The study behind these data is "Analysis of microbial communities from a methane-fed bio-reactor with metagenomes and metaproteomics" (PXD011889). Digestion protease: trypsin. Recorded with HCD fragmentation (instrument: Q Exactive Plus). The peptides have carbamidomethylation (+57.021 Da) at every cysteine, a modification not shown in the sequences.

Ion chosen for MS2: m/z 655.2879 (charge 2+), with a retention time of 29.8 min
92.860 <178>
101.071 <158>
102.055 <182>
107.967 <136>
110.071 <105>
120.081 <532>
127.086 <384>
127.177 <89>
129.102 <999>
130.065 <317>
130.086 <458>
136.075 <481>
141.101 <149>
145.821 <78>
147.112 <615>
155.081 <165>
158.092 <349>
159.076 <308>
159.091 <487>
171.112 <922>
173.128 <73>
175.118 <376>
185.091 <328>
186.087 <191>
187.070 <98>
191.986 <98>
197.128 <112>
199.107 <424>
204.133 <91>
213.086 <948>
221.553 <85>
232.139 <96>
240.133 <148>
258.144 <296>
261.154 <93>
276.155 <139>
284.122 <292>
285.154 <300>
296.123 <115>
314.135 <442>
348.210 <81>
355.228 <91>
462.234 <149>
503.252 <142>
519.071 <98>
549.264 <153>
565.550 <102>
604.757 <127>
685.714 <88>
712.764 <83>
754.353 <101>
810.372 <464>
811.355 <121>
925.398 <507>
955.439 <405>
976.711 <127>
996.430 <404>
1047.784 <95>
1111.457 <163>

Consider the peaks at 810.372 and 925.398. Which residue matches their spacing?
gap=115.026; residue=aspartate (D); residue mass=115.027

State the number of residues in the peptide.
12 residues long.

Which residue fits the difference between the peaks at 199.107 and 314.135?
Between the peaks lies a gap of 115.028, matching aspartate (D), for which the residue mass is 115.027.

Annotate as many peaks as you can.
147.11 (y1), 276.16 (y2), 462.23 (y3), 549.26 (y4), 810.37 (y7), 925.40 (y8), 996.43 (y9), 1111.46 (y10), 604.76 (y11++), 199.11 (b2), 314.14 (b3), 129.10 (y1-H2O), 130.09 (y1-NH3), 258.14 (y2-H2O), 296.12 (b3-H2O), 171.11 (a2), 159.08 (int. DA-CO), 185.09 (int. PD-CO), 187.07 (int. DA), 213.09 (int. PD), 284.12 (int. PDA), 102.06 (imm(E)), 120.08 (imm(F)), 159.09 (imm(W))

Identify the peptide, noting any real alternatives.
TPDADGGFSWEK (prob. 99%)